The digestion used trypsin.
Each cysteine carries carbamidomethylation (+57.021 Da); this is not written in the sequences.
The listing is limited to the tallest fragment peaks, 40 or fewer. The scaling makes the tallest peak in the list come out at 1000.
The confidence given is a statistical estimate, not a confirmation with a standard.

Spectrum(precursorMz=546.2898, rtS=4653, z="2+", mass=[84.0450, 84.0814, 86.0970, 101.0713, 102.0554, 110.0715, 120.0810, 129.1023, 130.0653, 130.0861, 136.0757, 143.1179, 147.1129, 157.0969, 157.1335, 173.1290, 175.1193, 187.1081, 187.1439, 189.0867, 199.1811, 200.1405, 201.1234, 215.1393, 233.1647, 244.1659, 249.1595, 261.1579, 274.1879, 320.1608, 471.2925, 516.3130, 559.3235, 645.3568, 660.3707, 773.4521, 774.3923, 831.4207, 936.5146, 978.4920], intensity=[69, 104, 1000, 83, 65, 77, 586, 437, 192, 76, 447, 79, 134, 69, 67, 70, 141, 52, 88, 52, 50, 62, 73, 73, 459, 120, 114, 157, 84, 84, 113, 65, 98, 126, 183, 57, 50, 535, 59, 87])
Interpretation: LFGEEIEVR
ID confidence: high
Modified residues: none
Chemical formula: C49H78N12O16
Precursor mass error: -0.8 ppm
Backbone bonds with an ion: 7 of 8
Stretches of unproven order: I6-E7
Fragment ions: imm E-H2O = 84.0450; imm L/I = 86.0970; imm E = 102.0554; imm F = 120.0810; y1 = 175.1193; a2 = 233.1647; b2 = 261.1579; y2 = 274.1879; y4 = 516.3130; y5 = 645.3568; y6 = 774.3923; y7 = 831.4207; y8 = 978.4920